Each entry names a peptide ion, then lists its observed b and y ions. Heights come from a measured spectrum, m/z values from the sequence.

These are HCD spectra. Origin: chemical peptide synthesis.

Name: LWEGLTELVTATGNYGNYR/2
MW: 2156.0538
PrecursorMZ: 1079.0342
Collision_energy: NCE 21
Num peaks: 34
175.12 6 y1
300.17 9 b2
338.18 7 y2
429.21 8 b3
452.23 4 y3
486.23 7 b4
509.25 16 y4
599.32 12 b5
672.31 10 y5
700.37 11 b6
786.35 10 y6
829.41 18 b7
843.37 46 y7
864.93 3 y16²⁺
929.45 12 y17²⁺
942.49 27 b8
944.42 64 y8
1015.46 46 y9
1022.49 2 y18²⁺
1041.56 48 b9
1116.51 100 y10
1142.61 12 b10
1213.65 11 b11
1215.58 46 y11
1314.69 11 b12
1328.66 24 y12
1457.70 15 y13
1485.76 3 b14
1558.75 21 y14
1648.82 5 b15
1728.86 5 y16
1819.89 1 b17
1857.90 3 y17
1982.95 2 b18

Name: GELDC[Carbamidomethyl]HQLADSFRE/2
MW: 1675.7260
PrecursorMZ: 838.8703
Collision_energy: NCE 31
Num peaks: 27
148.06 3 y1
187.07 31 b2
300.16 12 b3
304.16 9 y2
415.18 11 b4
451.23 8 y3
538.26 100 y4
551.77 27 y9²⁺
575.21 6 b5
631.78 40 y10²⁺
653.29 35 y5
689.30 20 y11²⁺
712.27 30 b6
724.33 73 y6
745.84 29 y12²⁺
765.34 12 b13²⁺
810.36 2 y13²⁺
837.41 95 y7
840.33 42 b7
953.41 20 b8
965.47 76 y8
1024.45 8 b9
1102.53 42 y9
1139.48 16 b10
1262.56 17 y10
1377.59 17 y11
1490.67 2 y12

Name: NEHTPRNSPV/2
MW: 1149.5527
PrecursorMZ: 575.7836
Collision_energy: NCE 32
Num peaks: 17
215.14 30 y2
244.09 6 b2
302.17 3 y3
381.15 24 b3
425.20 2 b7²⁺
454.24 55 y8²⁺
468.72 8 b8²⁺
482.20 20 b4
517.24 4 b9²⁺
518.76 7 y9²⁺
572.32 3 y5
669.37 100 y6
735.35 2 b6
770.42 65 y7
849.40 3 b7
907.47 30 y8
936.43 8 b8

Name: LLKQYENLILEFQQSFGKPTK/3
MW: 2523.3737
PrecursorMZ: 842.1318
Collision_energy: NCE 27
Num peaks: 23
147.11 20 y1
227.18 32 b2
248.16 15 y2
345.21 71 y3
445.24 20 b7²⁺
483.33 27 b4
501.78 37 b8²⁺
530.33 28 y5
648.83 29 y11²⁺
705.37 28 y12²⁺
764.43 42 y7
775.43 30 b6
889.48 20 b7
892.49 39 y8
940.00 32 y16²⁺
1002.56 46 b8
1020.55 37 y9
1021.53 100 y17²⁺
1085.56 79 y18²⁺
1149.61 71 y19²⁺
1167.62 45 y10
1296.66 26 y11
1409.74 43 y12

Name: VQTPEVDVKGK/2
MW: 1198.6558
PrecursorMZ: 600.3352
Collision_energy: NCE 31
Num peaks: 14
147.11 4 y1
204.13 10 y2
228.13 76 b2
329.18 28 b3
332.23 12 y3
431.30 13 y4
436.25 24 y8²⁺
486.77 14 y9²⁺
546.32 10 y5
550.80 1 y10²⁺
645.39 11 y6
774.44 8 y7
871.49 100 y8
972.54 66 y9